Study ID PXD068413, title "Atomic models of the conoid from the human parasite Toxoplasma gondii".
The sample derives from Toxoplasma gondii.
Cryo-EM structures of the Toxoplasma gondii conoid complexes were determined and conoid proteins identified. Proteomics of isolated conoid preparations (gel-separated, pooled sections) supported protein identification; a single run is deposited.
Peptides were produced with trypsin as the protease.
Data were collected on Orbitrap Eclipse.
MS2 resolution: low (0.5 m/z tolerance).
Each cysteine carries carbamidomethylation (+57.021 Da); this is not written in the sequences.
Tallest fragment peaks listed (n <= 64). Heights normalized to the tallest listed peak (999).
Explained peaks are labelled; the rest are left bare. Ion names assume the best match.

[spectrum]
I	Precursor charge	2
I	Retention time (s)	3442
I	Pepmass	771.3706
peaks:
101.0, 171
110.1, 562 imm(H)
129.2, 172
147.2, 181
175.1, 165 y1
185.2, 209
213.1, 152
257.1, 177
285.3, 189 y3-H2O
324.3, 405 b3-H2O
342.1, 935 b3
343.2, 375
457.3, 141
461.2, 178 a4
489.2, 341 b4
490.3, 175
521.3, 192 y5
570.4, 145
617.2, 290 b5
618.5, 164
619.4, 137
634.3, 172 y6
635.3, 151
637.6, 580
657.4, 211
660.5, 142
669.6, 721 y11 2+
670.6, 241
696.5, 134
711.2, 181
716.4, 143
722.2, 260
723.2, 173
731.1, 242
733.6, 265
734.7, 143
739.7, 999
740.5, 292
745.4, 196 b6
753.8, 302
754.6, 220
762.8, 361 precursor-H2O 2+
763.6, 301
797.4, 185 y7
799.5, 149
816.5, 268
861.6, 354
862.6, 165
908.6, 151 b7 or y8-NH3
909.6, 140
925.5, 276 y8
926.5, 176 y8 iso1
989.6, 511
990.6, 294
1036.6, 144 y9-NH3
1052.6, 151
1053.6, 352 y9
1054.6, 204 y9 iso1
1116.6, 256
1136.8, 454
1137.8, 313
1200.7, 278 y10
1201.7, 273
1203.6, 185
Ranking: {"GFHFQQYIAM(ox)AGR": 0.99}
Formula: C70H100N20O18S; Calculated monoisotopic mass: 1540.7245 Da; Precursor mass error: +1.4 ppm; Explained intensity: 38%; Backbone bonds with an ion: 8 of 12; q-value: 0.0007; Observed mass: 1540.727 Da